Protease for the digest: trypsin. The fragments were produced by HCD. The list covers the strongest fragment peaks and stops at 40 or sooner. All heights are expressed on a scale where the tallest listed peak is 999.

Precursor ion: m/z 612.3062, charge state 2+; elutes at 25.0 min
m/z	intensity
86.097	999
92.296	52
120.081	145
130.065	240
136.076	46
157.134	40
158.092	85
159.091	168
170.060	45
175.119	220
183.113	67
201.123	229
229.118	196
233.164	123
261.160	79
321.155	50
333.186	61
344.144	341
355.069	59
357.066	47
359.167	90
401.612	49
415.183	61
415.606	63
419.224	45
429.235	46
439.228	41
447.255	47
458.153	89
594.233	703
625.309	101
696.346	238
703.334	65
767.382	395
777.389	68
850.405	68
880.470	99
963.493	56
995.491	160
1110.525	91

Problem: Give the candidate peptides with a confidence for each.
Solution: LDDIAAWTYR [firm]

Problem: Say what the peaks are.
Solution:
- 175.12: y1
- 439.23: y3
- 625.31: y4
- 696.35: y5
- 767.38: y6
- 880.47: y7
- 995.49: y8
- 1110.53: y9
- 229.12: b2
- 344.14: b3
- 158.09: y1-NH3
- 321.16: y2-NH3
- 201.12: a2
- 415.18: int(DDIA)
- 86.10: L/I immonium
- 136.08: Y immonium
- 159.09: W immonium

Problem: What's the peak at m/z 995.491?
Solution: Assignment for m/z 995.491: y8, i.e. the last 8 residues (DIAAWTYR), charge 1+.

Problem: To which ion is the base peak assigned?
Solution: m/z 86.097: L/I immonium, the immonium ion of leucine or isoleucine.

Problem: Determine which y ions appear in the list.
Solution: y1, y3, y4, y5, y6, y7, y8 and y9.